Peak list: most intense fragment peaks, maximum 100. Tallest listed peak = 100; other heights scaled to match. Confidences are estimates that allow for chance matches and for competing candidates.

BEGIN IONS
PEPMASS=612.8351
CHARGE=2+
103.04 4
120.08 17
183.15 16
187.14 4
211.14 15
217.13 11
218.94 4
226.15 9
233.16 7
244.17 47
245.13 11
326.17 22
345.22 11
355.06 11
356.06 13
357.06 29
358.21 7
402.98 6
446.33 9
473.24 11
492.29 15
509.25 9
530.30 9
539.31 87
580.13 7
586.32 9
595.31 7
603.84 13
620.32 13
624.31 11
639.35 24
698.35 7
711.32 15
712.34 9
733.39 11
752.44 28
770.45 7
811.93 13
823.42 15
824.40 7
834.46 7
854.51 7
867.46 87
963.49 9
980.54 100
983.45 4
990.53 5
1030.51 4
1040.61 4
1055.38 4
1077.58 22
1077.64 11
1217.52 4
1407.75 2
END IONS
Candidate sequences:
#1 FPIDIFFTPK (prob. 99%)
Calculated monoisotopic mass: 1223.6590 Da
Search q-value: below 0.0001
Neutral mass: 1223.656 Da
Stretches of unproven order: P9-K10
Marked peaks:
| m/z | ion |
|---|---|
| 980.54 | y8 |
| 867.46 | y7 |
| 539.31 | y9²⁺ |
| 244.17 | y2 |
| 752.44 | y6 |
| 639.35 | y5 |
| 1077.58 | y9 |
| 120.08 | imm F |
| 183.15 | int PI-CO |
| 211.14 | int PI |
| 492.29 | y4 |
| 603.84 | prec-H2O²⁺ |
| 733.39 | b6 |
| 217.13 | a2 |
| 245.13 | b2 |
| 345.22 | y3 |
| 473.24 | b4 |
| 226.15 | y2-H2O |
| 530.30 | y9-H2O²⁺ |
| 586.32 | b5 |
| 963.49 | b8-H2O |
| 358.21 | b3 |

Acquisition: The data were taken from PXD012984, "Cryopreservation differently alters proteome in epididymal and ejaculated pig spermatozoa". Source species: Sus scrofa domesticus. Sample details: material: spermatozoa. The proteins underwent trypsin digestion. Acquisition instrument: TripleTOF 5600.